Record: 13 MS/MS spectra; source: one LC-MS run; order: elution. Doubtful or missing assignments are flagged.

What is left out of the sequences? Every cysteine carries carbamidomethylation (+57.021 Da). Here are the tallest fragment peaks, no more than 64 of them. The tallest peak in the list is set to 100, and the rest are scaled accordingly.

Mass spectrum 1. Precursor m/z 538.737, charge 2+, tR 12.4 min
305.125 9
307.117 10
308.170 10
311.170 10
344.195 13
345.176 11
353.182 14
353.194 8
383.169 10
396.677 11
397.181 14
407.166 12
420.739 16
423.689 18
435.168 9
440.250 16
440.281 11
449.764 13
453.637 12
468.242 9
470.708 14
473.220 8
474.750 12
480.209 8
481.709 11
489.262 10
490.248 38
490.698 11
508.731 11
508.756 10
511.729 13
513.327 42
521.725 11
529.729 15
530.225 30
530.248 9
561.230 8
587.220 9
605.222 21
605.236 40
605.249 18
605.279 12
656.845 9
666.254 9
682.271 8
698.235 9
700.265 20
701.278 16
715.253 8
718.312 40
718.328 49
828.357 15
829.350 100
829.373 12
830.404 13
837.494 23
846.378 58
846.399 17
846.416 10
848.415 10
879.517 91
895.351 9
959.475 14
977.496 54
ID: TEQLY(+79.97)SQK, probability 0.90
Peak identities:
* 829.350 = y(6)-17
* 846.378 = y(6)
* 718.312 = y(5)
* 605.236 = y(4)
* 530.225 = precursor-17^2
* 423.689 = y(6)^2
* 701.278 = y(5)-17
* 828.357 = y(6)-18
* 529.729 = precursor-18^2
* 344.195 = y(3)-18
* 345.176 = y(3)-17
* 587.220 = y(4)-18
* 698.235 = b(5)-17

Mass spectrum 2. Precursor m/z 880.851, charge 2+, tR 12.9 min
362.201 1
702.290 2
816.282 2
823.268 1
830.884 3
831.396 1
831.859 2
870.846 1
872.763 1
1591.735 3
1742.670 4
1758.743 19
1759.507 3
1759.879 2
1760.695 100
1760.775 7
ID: LY(+79.97)NSEESRPY(+79.97)TNK, probability 0.55; LYNS(+79.97)EESRPY(+79.97)TNK, probability 0.15; LY(+79.97)NSEES(+79.97)RPYTNK, probability 0.10; LY(+79.97)NSEESRPYT(+79.97)NK, probability 0.05
These differ only in where the modification sits.
Peak identities for the leading candidate:
* 1760.695 = precursor
* 702.290 = y(5)
* 831.859 = precursor-98^2
* 816.282 = b(6)
* 362.201 = y(3)

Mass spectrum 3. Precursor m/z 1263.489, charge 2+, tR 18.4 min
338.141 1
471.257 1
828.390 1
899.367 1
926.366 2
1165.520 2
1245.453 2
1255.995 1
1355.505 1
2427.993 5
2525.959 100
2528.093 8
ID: HEAPSS(+79.97)PISGQPCGDDQNAS(+79.97)PSK, probability 0.35; HEAPS(+79.97)SPISGQPCGDDQNAS(+79.97)PSK, probability 0.10; HEAPSS(+79.97)PISGQPCGDDQNASPS(+79.97)K, probability 0.10
These differ only in where the modification sits.
Peak identities for the leading candidate:
* 2525.959 = precursor
* 926.366 = y(8)
* 338.141 = b(3)
* 1355.505 = y(12)
* 899.367 = b(8)
* 471.257 = y(5)-98
* 828.390 = y(8)-98

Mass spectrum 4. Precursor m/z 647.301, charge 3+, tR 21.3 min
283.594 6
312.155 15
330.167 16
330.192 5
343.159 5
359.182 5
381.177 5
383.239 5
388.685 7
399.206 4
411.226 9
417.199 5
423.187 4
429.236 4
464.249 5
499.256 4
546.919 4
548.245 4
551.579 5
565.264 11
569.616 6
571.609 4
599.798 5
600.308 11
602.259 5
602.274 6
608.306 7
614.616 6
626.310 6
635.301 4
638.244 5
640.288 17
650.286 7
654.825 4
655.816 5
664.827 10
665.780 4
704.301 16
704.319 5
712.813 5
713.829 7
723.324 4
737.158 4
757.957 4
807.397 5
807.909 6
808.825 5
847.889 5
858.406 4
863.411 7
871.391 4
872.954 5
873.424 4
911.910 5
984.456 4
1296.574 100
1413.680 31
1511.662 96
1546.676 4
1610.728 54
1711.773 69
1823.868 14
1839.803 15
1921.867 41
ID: VETVSQPSES(+79.97)PKDTIDK, probability 0.45; VETVSQPSESPKDT(+79.97)IDK, probability 0.40
These differ only in where the modification sits.
Peak identities for the leading candidate:
* 1296.574 = y(11)
* 1511.662 = y(13)
* 1711.773 = y(15)
* 1610.728 = y(14)
* 1413.680 = y(13)-98
* 640.288 = y(11)-17^2
* 330.167 = b(3)
* 704.301 = y(12)-17^2
* 312.155 = b(3)-18
* 411.226 = b(4)-18
* 626.310 = b(6)-18
* 417.199 = ETVS internal
* 712.813 = y(12)^2
* 847.889 = y(15)-17^2
* 599.798 = y(11)-98^2
* 807.397 = y(15)-98^2
* 911.910 = y(16)-18^2
* 429.236 = b(4)

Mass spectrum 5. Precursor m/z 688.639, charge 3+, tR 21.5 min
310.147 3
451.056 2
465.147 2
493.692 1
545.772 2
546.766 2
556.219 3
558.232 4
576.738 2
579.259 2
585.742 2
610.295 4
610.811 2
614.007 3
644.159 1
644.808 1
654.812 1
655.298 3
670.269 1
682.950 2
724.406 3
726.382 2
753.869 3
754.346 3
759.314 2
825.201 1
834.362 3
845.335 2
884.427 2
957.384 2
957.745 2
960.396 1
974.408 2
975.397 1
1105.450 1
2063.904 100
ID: LREPLDGDGHESAEPY(+79.97)AK, probability 0.90
Peak identities:
* 2063.904 = precursor
* 610.295 = b(11)^2
* 558.232 = y(4)
* 724.406 = b(6)
* 556.219 = y(9)^2
* 545.772 = b(10)^2
* 845.335 = y(7)
* 644.808 = b(12)-18^2

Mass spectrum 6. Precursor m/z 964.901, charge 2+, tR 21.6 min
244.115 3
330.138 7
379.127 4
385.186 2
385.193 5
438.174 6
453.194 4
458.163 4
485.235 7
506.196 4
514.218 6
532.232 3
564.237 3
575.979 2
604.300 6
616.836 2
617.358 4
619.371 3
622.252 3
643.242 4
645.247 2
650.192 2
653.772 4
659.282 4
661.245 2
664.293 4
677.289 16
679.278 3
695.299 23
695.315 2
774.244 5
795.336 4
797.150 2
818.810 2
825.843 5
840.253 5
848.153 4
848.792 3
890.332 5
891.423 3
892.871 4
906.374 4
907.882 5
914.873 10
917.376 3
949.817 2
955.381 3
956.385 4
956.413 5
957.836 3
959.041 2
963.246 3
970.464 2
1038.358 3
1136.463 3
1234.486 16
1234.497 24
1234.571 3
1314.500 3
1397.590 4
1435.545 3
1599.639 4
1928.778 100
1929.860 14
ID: NQSTTYPVY(+79.97)TESTDDK, probability 0.90
Peak identities:
* 1928.778 = precursor
* 695.299 = b(6)
* 1234.486 = y(10)
* 677.289 = b(6)-18
* 330.138 = b(3)
* 514.218 = b(5)-18
* 907.882 = y(15)^2
* 956.385 = precursor-17^2
* 1599.639 = y(13)
* 795.336 = y(7)
* 1038.358 = y(8)
* 532.232 = b(5)
* 891.423 = b(8)

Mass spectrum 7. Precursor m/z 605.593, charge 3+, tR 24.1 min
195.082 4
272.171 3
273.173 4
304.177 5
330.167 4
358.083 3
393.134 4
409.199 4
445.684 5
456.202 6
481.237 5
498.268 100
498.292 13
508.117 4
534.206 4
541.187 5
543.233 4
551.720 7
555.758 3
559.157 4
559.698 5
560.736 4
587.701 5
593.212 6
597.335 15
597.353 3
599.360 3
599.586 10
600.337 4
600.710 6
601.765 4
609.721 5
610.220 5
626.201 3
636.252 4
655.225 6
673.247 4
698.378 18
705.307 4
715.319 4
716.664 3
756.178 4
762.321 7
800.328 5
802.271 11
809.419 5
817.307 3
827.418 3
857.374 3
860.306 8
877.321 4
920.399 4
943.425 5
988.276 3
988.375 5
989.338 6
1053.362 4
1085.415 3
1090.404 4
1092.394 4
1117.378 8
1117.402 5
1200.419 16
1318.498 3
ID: RFS(+79.97)DSEGEETVPEPR, probability 0.80; RFSDS(+79.97)EGEETVPEPR, probability 0.20
These differ only in where the modification sits.
Peak identities for the leading candidate:
* 498.268 = y(4)
* 698.378 = y(6)
* 1200.419 = b(10)-18
* 597.335 = y(5)
* 802.271 = b(6)
* 599.586 = precursor-18^3
* 1117.378 = b(9)
* 655.225 = b(5)-18
* 600.710 = b(10)-18^2
* 481.237 = y(4)-17
* 610.220 = b(10)^2 iso1
* 445.684 = b(8)-98^2
* 809.419 = y(7)-18
* 304.177 = b(2)
* 609.721 = b(10)^2
* 330.167 = ETV internal
* 673.247 = b(5)
* 393.134 = b(6)-17^2
* 560.736 = b(10)-98^2
* 827.418 = y(7)
* 272.171 = y(2)

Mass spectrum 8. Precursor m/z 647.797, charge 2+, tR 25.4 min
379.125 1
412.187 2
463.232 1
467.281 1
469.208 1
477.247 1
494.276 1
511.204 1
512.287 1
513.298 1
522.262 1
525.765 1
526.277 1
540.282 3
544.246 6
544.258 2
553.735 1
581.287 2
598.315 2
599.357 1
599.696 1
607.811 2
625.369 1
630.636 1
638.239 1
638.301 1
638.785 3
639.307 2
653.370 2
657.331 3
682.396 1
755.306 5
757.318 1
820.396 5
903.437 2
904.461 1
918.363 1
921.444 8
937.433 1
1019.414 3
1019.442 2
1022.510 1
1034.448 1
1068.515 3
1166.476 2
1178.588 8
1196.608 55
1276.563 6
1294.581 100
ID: KFTYLGS(+79.97)QDR, probability 0.99
Peak identities:
* 1294.581 = precursor
* 921.444 = y(8)-98
* 544.246 = y(5)-98
* 755.306 = y(6)
* 820.396 = y(7)-98
* 540.282 = b(4)
* 638.785 = precursor-18^2
* 1068.515 = y(9)-98
* 657.331 = y(6)-98
* 1019.414 = y(8)
* 653.370 = b(5)
* 1166.476 = y(9)
* 512.287 = a(4)
* 625.369 = a(5)
* 522.262 = b(4)-18
* 918.363 = y(7)
* 1022.510 = b(9)-98

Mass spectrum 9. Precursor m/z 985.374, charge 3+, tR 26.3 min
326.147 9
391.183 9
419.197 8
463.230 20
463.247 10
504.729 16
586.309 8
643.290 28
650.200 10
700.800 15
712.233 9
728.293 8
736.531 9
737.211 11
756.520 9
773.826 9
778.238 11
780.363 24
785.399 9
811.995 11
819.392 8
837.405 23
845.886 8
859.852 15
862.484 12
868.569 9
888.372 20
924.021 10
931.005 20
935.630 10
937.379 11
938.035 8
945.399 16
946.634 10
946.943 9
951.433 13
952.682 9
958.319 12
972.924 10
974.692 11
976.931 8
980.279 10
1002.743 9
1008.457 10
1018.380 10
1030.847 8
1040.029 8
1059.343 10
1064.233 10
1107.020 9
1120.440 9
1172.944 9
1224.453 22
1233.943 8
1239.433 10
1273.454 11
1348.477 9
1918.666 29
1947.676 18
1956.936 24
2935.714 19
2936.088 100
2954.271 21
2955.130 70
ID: GGGGY(+79.97)GGSGDGYNGFGNDGGYGGGGPGYSGGSR, probability 0.45; GGGGYGGS(+79.97)GDGYNGFGNDGGYGGGGPGYSGGSR, probability 0.25; GGGGYGGSGDGY(+79.97)NGFGNDGGYGGGGPGYSGGSR, probability 0.20
These differ only in where the modification sits.
Peak identities for the leading candidate:
* 643.290 = y(15)^2
* 780.363 = y(8)
* 837.405 = y(9)
* 463.230 = y(5)
* 888.372 = y(20)^2
* 504.729 = y(12)^2
* 945.399 = y(21)^2
* 859.852 = y(19)^2
* 700.800 = y(16)^2
* 951.433 = y(11)
* 1008.457 = y(12)
* 419.197 = y(9)^2
* 819.392 = y(9)-18

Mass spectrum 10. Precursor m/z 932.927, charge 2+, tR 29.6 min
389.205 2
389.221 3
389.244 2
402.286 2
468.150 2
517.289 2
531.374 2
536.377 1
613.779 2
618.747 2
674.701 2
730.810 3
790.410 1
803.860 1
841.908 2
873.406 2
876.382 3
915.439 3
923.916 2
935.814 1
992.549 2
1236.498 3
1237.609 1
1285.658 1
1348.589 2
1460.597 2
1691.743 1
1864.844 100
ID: LFQQIY(+79.97)SDGSDEVKR, probability 0.85; LFQQIYS(+79.97)DGSDEVKR, probability 0.05
These differ only in where the modification sits.
Peak identities for the leading candidate:
* 389.221 = b(3)
* 1348.589 = y(11)
* 402.286 = y(3)
* 790.410 = y(7)

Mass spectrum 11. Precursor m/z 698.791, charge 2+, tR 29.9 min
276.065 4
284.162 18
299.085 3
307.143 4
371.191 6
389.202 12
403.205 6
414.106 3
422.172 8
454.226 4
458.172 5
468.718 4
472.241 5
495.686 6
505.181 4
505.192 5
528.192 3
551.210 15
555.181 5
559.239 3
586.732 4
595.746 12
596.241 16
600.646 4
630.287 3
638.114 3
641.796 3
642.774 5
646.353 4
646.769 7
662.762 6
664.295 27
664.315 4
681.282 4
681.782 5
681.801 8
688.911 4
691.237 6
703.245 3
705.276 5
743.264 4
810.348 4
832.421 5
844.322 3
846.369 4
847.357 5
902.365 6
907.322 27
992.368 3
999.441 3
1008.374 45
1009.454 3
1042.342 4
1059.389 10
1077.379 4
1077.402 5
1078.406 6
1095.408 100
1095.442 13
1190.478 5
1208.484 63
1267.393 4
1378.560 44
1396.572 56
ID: STLSTY(+79.97)LEDCK, probability 0.99
Peak identities:
* 1095.408 = y(8)
* 1208.484 = y(9)
* 1396.572 = precursor
* 1008.374 = y(7)
* 907.322 = y(6)
* 664.295 = y(5)
* 284.162 = b(3)-18
* 596.241 = y(9)-17^2
* 551.210 = y(4)
* 595.746 = y(9)-18^2
* 389.202 = b(4)
* 422.172 = y(3)
* 646.769 = y(10)-17^2
* 1078.406 = y(8)-18 iso1
* 371.191 = b(4)-18
* 495.686 = y(7)-18^2
* 1077.402 = y(8)-18
* 1190.478 = y(9)-18
* 472.241 = b(5)-18
* 307.143 = y(2)
* 276.065 = DC internal
* 846.369 = b(7)

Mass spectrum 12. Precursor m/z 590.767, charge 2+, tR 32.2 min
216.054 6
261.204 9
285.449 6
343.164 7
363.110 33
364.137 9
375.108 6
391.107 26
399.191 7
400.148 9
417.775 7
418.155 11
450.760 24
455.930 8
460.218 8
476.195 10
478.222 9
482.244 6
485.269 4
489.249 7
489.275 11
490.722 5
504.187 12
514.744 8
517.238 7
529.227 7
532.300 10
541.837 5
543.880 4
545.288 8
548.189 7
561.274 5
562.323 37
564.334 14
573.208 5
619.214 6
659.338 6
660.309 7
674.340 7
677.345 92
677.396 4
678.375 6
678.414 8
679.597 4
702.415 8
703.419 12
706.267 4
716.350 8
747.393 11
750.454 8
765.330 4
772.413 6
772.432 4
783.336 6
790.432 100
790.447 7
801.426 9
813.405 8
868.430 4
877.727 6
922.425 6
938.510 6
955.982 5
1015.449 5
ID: Y(+79.97)FIDSTNLK, probability 0.90
Peak identities:
* 790.432 = y(7)
* 677.345 = y(6)
* 562.323 = y(5)
* 363.110 = a(2)
* 391.107 = b(2)
* 504.187 = b(3)
* 418.155 = DSTN internal
* 476.195 = a(3)
* 545.288 = y(5)-17
* 660.309 = y(6)-17
* 772.413 = y(7)-18
* 619.214 = b(4)
* 659.338 = y(6)-18

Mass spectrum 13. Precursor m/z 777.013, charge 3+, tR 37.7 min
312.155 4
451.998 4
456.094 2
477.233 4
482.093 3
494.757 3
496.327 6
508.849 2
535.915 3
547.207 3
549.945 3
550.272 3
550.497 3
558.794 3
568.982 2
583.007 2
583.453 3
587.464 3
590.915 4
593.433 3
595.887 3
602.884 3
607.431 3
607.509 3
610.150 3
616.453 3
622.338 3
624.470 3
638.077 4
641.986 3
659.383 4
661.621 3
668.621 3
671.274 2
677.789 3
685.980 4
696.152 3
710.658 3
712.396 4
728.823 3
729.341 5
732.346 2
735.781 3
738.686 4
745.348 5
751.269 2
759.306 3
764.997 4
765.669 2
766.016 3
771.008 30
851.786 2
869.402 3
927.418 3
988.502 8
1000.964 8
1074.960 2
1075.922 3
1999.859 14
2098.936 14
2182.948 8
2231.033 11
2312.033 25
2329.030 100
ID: ETVFTKS(+79.97)PY(+79.97)QEFTDHLVK, probability 0.80; ETVFT(+79.97)KSPY(+79.97)QEFTDHLVK, probability 0.10; ETVFT(+79.97)KS(+79.97)PYQEFTDHLVK, probability 0.05
These differ only in where the modification sits.
Peak identities for the leading candidate:
* 2329.030 = precursor
* 771.008 = precursor-18^3
* 2098.936 = y(16)
* 1999.859 = y(15)
* 2182.948 = b(17)
* 1000.964 = y(16)-98^2
* 988.502 = y(8)
* 496.327 = y(4)
* 312.155 = b(3)-18
* 477.233 = b(4)
* 712.396 = y(6)
* 735.781 = b(11)^2
* 550.272 = y(9)-17^2
* 558.794 = y(9)^2
* 728.823 = y(11)^2
* 494.757 = y(8)^2
* 671.274 = b(10)^2

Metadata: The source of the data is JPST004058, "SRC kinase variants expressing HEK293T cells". The biological material was derived from Homo sapiens. Experimental condition: strain: HEK293T; material: cell lysate; extract: TiO2 phosphopeptide enrichment. Digestion of the proteins employed trypsin.